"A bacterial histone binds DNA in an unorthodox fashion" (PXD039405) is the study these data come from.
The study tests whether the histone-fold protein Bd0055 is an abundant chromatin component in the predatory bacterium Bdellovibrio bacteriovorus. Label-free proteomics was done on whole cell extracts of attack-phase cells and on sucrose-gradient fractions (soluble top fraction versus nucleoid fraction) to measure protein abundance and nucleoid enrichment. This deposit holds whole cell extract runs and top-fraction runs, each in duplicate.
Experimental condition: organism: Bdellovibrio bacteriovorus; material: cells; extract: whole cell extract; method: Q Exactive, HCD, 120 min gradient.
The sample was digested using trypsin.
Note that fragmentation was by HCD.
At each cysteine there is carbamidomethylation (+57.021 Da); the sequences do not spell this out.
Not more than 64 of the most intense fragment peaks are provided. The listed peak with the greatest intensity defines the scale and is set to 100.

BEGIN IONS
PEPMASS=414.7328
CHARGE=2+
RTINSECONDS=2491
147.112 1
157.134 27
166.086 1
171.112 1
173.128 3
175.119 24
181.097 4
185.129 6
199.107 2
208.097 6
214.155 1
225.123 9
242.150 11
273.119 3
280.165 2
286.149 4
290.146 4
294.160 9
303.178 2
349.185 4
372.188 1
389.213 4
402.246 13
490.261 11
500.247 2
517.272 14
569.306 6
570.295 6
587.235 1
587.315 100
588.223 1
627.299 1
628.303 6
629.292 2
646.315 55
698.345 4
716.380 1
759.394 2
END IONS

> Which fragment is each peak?
internal PT-CO	171.112
y1	175.119
internal PT-H2O	181.097
internal PT	199.107
a2	214.155
b2-NH3	225.123
b2	242.150
y2-NH3	273.119
y2	290.146
y5(2+)	294.160
y6-H2O(2+)	349.185
y3-NH3	372.188
y3	389.213
y4	490.261
y5-H2O	569.306
y5	587.315
y6-NH3	698.345

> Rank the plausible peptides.
IQPTVDR, probability 99%

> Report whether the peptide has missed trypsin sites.
No missed cleavages.

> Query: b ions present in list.
b2.